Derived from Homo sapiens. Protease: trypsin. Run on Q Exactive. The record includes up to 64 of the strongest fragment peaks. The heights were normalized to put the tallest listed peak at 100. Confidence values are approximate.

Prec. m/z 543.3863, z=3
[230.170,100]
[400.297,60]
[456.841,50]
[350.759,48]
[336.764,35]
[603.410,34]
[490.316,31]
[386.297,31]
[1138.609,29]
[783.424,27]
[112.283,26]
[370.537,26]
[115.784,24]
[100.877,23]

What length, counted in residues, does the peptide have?
A total of 8 residues.

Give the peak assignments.
mz,ion
490.316,y2
603.410,y3
350.759,b2²⁺
400.297,b3²⁺
456.841,b4²⁺
230.170,tag ion

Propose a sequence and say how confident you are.
(tmt)-K(tmt)LVLILNK(tmt) - 99%

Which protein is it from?
Guanine nucleotide-binding protein-like 3 (GNL3, Q9BVP2), residues 172 to 179.

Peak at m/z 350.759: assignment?
The peak at m/z 350.759 is the ion b2²⁺, which here means the first 2 residues (KL), charge 2+.

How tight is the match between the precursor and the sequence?
Theoretical m/z 543.3862; mass error +0.1 ppm.